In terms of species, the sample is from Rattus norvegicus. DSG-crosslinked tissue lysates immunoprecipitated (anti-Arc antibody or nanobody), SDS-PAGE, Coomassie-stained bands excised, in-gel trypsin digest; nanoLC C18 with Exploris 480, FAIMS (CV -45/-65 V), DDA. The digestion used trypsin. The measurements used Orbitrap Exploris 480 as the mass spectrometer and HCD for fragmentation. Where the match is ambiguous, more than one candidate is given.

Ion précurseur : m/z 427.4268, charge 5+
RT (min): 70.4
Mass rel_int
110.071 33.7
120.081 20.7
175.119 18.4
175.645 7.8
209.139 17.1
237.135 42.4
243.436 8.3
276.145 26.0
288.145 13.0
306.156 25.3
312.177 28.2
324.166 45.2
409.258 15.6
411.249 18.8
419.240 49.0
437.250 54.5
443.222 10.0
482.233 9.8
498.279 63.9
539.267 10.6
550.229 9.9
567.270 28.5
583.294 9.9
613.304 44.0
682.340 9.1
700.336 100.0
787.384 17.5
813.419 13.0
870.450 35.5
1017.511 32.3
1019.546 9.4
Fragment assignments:
175.119: y1
312.177: y2
411.249: y3
498.279: y4
613.304: y5
700.336: y6
813.419: y7
870.450: y8
1017.511: y9
237.135: b2
324.166: b3
437.250: b4
306.156: b3-H2O
419.240: b4-H2O
209.139: a2
409.258: a4
567.270: int PAFNH
110.071: immonium H
120.081: immonium F
Peptide call: HVSLPAFNHLFGLSDSVHR
Confidence: 0.99
PTMs: none | Precursor error: +2.8 ppm | Cleavages seen: 12 of 18 | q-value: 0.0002 | Protein: Protein phosphatase 1F (Ppm1f, Q9WVR7) | Residues: 169-187 | Taxon: Rattus norvegicus | Order not shown by the fragments: H1-V2, P5-L10